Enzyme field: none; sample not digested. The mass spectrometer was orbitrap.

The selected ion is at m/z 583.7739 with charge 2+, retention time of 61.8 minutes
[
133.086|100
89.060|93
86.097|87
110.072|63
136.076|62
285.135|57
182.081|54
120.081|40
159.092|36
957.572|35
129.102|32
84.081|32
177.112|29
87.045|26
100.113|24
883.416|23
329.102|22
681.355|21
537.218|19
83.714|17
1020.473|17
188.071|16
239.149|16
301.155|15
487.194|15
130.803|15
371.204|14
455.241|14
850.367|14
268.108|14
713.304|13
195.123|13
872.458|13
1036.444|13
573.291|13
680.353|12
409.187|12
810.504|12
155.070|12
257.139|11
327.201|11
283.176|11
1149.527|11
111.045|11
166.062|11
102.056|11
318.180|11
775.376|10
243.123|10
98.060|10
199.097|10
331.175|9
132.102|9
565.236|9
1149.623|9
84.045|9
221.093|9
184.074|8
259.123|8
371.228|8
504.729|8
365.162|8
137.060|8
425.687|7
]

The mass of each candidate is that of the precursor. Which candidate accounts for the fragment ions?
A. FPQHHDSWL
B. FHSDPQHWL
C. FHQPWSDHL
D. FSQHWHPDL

B
A count of matched b and y ions gives 2 for A, 6 for B, 2 for C and 1 for D.

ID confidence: secure, 99%
Ions assigned: 86.097 is immonium L/I, 110.072 is immonium H, 285.135 is b2+, 120.081 is immonium F, 159.092 is immonium W, 487.194 is b4+, 455.241 is y3+, 680.353 is y5+, 257.139 is a2+, 318.180 is y2+, 132.102 is y1+, 84.045 is immonium Q-NH3